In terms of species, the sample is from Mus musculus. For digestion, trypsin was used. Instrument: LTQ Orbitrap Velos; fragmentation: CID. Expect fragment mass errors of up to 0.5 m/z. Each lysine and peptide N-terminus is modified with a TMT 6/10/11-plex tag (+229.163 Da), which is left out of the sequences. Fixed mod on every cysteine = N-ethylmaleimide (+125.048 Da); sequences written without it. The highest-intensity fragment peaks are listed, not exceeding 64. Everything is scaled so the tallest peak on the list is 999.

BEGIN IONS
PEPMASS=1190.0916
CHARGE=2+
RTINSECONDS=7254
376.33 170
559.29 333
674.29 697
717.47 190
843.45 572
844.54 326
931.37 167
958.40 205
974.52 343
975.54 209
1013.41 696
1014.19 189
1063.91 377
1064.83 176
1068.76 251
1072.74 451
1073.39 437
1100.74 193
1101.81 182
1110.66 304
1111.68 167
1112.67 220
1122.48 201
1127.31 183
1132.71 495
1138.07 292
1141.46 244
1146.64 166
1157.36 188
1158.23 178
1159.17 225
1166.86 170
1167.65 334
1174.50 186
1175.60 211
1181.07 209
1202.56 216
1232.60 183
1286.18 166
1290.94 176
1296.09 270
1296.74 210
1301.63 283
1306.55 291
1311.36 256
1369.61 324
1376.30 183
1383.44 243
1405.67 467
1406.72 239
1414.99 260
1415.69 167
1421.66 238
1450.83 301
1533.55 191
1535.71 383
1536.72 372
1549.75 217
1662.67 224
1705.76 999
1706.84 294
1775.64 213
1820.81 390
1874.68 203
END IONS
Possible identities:
* TCDGVQCAFEELVEK, probability 0.99
Modifications: only the fixed ones | Chemical formula: C98[13C]8H165N21[15N]2O34S2 | Matched intensity: 29% | From protein: Ras-related protein Rab-18 (Rab18, P35293) | Position in protein: 154-168 | Precursor neutral mass: 2378.169 Da | Order taken from the database: T1-C2, G4-V5, C7-A8, F9-E10
Peak annotations: 376.33 y(1), 559.29 b(2), 674.29 b(3), 717.47 y(4), 958.40 b(6), 1122.48 y(7), 1175.60 y(8)-H2O, 1181.07 precursor-H2O++, 1421.66 y(9), 1533.55 b(10), 1549.75 y(10), 1662.67 b(11), 1705.76 y(12), 1706.84 y(12) isotope, 1775.64 b(12), 1820.81 y(13), 1874.68 b(13)